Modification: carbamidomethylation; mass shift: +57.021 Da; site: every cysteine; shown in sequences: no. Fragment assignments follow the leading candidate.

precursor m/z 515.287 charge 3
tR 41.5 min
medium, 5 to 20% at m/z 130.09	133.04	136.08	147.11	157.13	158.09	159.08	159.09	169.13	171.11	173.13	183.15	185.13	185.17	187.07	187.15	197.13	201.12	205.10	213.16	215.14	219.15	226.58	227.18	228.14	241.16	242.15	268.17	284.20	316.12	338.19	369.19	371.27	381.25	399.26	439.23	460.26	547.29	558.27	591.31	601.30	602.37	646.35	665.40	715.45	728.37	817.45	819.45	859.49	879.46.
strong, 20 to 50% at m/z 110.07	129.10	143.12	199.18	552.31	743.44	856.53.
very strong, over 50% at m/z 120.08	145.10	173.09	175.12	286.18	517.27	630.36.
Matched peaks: 175.12: y1 +R, 338.19: y2 +Y, 439.23: y3 +T, 552.31: y4 +L, 665.40: y5 +L, 227.18: b2 +LI, 879.46: b8, 158.09: y1-NH3, 199.18: a2, 110.07: immonium H, 133.04: immonium C(cam), 136.08: immonium Y
Best candidate: LIHALGNCLLTYR
Confidence: confident
Modified residues: only the fixed ones
Formula: C69H114N20O18S
Calculated mass: 1542.8341 Da
Backbone bonds with an ion: 6 of 12
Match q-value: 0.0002
Precursor neutral mass: 1542.839 Da
Residues whose order the peaks leave open: H3-C8

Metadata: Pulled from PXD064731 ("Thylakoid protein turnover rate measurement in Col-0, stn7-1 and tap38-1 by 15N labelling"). The sample analysed here came from Arabidopsis thaliana. The sample: strain: Col-0; genotype: wild type; treatment: 15N metabolic labelling. Proteins were cut into peptides with trypsin. Recorded with HCD fragmentation (instrument: Orbitrap Exploris 240).